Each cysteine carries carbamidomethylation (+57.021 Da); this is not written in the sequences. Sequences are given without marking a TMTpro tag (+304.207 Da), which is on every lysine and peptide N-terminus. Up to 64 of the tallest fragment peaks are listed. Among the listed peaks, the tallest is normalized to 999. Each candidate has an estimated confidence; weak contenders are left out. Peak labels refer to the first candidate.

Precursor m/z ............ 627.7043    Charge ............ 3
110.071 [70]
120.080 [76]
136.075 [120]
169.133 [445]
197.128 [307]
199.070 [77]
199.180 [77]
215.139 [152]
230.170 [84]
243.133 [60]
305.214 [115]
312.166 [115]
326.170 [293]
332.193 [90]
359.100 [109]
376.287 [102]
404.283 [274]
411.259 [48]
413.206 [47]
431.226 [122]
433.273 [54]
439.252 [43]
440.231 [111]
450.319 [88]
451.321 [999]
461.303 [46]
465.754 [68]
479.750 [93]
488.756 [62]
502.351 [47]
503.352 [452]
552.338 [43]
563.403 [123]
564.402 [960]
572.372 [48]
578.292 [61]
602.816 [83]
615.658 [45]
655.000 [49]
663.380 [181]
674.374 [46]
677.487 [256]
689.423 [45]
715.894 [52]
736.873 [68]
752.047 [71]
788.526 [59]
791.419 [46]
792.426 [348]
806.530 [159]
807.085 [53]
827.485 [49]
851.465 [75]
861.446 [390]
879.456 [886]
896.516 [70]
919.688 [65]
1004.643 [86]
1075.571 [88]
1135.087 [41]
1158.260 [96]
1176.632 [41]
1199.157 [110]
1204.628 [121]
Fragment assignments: 451.321 [y1]; 564.402 [y2]; 677.487 [y3]; 806.530 [y4]; 404.283 [b1]; 503.352 [b2]; 663.380 [b3]; 792.426 [b4]; 879.456 [b5]; 1075.571 [b7]; 1204.628 [b8]; 788.526 [y4-H2O]; 861.446 [b5-H2O]; 376.287 [a1]; 851.465 [a5]; 1176.632 [a8]; 169.133 [internal PV-CO]; 197.128 [internal PV]; 215.139 [internal EI-CO]; 243.133 [internal EI]; 326.170 [internal PVE]; 413.206 [internal ESPV]; 439.252 [internal PVEI]; 552.338 [internal PVEII]; 305.214 [tag ion]
Putative peptide: VVCESPVEIIK - near certain, 99%
Mods: only the fixed ones | Molecular formula: C72[13C]14H147N15[15N]4O24S | Calculated mass: 1880.0938 Da | Source protein: Breast carcinoma-amplified sequence 1 (BCAS1, O75363) | Location: 395-405 | Protein's organism: Homo sapiens | Measured neutral mass: 1880.091 Da

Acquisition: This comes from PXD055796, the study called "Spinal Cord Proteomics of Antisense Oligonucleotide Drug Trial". The sample material stems from Homo sapiens. Recorded for this sample: run type: fraction series; material: spinal cord tissue; extract: high-pH reversed-phase peptide fraction; fraction: 87. Digestion: trypsin. The peptide ions were fragmented by HCD; the mass spectrometer was Orbitrap Astral.